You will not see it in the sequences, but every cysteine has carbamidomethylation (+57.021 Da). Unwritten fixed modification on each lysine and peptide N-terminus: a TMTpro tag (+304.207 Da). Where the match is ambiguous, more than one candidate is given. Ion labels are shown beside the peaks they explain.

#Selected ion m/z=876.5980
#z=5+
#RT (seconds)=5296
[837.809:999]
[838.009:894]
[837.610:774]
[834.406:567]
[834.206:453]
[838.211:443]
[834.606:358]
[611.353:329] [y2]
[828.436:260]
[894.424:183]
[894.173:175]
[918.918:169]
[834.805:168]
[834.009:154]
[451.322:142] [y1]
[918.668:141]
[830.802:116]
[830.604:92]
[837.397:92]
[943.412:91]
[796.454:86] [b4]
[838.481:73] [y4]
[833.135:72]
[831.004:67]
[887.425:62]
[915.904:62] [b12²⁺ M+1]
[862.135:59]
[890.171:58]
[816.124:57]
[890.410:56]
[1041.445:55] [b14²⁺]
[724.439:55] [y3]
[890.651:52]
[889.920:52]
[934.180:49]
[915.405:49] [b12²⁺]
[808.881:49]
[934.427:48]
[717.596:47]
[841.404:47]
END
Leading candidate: QISYLCDDYDHDHDHDVKS(+79.97)NIS(+79.97)DNLCK, probability 0.60; else QISYLCDDY(+79.97)DHDHDHDVKSNIS(+79.97)DNLCK, probability 0.05
Too few site-determining ions to place the modification firmly.

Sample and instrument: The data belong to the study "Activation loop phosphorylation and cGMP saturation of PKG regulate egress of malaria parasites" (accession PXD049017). Taxonomy: Plasmodium falciparum 3D7. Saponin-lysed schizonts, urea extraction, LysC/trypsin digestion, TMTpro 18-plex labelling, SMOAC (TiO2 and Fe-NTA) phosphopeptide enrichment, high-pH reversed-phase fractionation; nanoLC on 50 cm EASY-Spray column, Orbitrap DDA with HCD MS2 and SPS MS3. Recorded for this sample: strain: 3D7; material: schizonts; treatment: compound 2 for 2 h then washout for 15 min; extract: phosphopeptides (SMOAC TiO2 and Fe-NTA), high pH reversed-phase fraction; tmt mix: PKG-GFP control, pkg T695A and pkg T695E lines (rapamycin treated), 3 biological x 2 technical replicates; fraction: 4. Protease used: trypsin. Fragmentation: CID; instrument: Orbitrap Eclipse.